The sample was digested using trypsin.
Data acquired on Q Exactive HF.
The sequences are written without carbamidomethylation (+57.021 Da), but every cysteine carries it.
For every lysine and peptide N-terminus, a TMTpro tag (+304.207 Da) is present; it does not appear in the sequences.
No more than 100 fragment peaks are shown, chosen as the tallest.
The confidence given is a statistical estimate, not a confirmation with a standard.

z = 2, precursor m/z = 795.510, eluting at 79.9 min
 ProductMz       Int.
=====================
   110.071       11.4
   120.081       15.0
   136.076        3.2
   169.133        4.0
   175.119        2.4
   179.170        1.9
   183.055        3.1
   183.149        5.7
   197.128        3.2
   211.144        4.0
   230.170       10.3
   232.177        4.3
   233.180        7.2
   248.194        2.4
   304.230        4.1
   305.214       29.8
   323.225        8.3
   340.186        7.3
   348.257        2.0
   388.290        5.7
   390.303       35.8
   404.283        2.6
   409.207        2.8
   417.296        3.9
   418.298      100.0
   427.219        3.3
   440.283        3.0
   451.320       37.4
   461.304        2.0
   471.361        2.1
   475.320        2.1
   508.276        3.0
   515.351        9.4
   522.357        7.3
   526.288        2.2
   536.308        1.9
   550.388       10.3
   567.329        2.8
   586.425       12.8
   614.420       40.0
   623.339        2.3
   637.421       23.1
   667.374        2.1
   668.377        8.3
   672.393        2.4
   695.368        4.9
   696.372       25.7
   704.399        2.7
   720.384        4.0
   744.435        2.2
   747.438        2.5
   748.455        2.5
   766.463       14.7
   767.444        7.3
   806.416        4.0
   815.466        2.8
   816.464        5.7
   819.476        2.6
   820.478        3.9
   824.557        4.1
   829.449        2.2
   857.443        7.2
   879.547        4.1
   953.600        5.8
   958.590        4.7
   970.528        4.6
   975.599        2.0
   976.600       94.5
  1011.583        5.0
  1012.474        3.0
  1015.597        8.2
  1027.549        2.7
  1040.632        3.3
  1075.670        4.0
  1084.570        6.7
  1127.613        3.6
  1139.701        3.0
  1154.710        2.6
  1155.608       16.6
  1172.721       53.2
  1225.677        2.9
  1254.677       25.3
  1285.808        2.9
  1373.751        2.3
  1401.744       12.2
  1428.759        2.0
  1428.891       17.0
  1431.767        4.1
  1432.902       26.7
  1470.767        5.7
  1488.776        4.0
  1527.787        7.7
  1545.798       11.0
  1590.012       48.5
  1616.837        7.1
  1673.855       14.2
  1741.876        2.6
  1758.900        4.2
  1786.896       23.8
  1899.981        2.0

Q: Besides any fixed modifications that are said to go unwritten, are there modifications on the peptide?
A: None to report.

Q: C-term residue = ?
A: Lysine, symbol K.

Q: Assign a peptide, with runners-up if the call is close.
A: LPVPLESVK, confident

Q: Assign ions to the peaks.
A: 169.133 = internal-PV-CO | 183.149 = internal-PL-CO | 197.128 = internal-PV | 211.144 = internal-PL | 305.214 = cleaved tag | 340.186 = internal-PLE | 390.303 = a1+ | 418.298 = b1+ | 427.219 = internal-PLES | 451.320 = y1+ | 515.351 = b2+ | 526.288 = internal-PLESV | 536.308 = internal-PVPLE | 550.388 = y2+ | 586.425 = a3+ | 614.420 = b3+ | 623.339 = internal-PVPLES | 637.421 = y3+ | 748.455 = y4-H2O+ | 766.463 = y4+ | 824.557 = b5+ | 879.547 = y5+ | 953.600 = b6+ | 958.590 = y6-H2O+ | 976.600 = y6+ | 1040.632 = b7+ | 1075.670 = y7+ | 1139.701 = b8+ | 1154.710 = y8-H2O+ | 1172.721 = y8+ | 1590.012 = parent+

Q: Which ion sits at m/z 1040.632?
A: At m/z 1040.632: b7+, corresponding to the first 7 residues (LPVPLES), charge 1+.

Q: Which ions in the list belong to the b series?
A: b1, b2, b3, b5, b6, b7 and b8.

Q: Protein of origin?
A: E3 SUMO-protein ligase RanBP2 (Ranbp2, A0A8I5YC36), residues 735 to 743 (shared; other genes: 1).